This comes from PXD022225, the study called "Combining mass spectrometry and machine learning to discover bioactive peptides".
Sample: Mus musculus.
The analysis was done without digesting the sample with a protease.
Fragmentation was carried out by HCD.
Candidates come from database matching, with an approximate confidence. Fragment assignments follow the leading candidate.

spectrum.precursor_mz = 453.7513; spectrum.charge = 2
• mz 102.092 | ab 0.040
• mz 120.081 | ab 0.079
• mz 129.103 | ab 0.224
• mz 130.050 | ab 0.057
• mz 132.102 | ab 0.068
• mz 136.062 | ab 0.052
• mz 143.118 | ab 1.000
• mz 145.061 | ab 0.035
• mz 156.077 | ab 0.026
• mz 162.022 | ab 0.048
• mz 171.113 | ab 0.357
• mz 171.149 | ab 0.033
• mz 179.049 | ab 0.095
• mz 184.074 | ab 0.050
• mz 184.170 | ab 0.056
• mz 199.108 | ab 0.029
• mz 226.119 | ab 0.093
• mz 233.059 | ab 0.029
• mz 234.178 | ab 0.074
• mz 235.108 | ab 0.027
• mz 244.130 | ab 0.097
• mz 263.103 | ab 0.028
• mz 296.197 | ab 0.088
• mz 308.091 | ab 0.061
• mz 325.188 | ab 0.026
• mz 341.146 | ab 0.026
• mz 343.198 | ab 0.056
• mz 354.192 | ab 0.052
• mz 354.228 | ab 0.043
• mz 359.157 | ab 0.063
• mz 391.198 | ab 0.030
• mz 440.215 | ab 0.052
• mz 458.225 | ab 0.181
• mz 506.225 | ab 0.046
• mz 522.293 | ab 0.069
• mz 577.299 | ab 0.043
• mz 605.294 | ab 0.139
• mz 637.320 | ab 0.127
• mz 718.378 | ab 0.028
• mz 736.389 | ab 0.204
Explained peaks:
mz,ion
132.10,y1
522.29,y4
637.32,y5
736.39,y6
171.11,b2
718.38,y6-H2O
143.12,a2
235.11,DF-CO internal
244.13,DK internal
263.10,DF internal
343.20,VDK internal
359.16,DKD internal
391.20,KDF internal
458.23,VDKD internal
506.23,DKDF internal
120.08,imm(F)
Match: AVVDKDFL (confidence 99%)
Mods: none
Precursor error: +2.4 ppm
Bond coverage: 4 of 7
Neutral mass: 905.488 Da